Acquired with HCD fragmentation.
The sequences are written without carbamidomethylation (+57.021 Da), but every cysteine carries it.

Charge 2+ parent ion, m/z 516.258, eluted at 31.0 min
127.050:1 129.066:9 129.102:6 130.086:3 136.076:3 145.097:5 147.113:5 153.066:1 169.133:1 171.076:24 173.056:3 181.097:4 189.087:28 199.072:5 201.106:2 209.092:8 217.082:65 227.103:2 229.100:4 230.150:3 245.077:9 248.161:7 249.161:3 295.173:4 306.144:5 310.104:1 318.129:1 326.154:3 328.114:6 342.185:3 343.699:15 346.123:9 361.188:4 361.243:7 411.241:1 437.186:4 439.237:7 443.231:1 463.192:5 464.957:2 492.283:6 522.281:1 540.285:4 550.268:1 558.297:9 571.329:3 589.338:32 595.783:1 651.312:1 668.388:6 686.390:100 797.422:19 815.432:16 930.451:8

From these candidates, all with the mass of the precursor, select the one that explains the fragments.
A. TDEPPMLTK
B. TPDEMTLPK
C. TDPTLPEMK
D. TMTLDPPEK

A, i.e. TDEPPMLTK.

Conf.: near certain
Fragment matches: 147.113 y1 +K | 248.161 y2 +T | 361.243 y3 +L | 492.283 y4 +M | 589.338 y5 +P | 295.173 y5^2 | 686.390 y6 +P | 343.699 y6^2 | 815.432 y7 +E | 930.451 y8 +D | 217.082 b2 +TD | 346.123 b3 +E | 129.102 y1-H2O | 130.086 y1-NH3 | 230.150 y2-H2O | 571.329 y5-H2O | 668.388 y6-H2O | 797.422 y7-H2O | 199.072 b2-H2O | 328.114 b3-H2O | 189.087 a2 | 318.129 a3 | 201.106 internal-PM-CO | 209.092 internal-EP-H2O | 227.103 internal-EP | 229.100 internal-PM | 245.077 internal-DE | 326.154 internal-PPM | 342.185 internal-PML | 439.237 internal-PPML | 443.231 internal-PMLT | 540.285 internal-PPMLT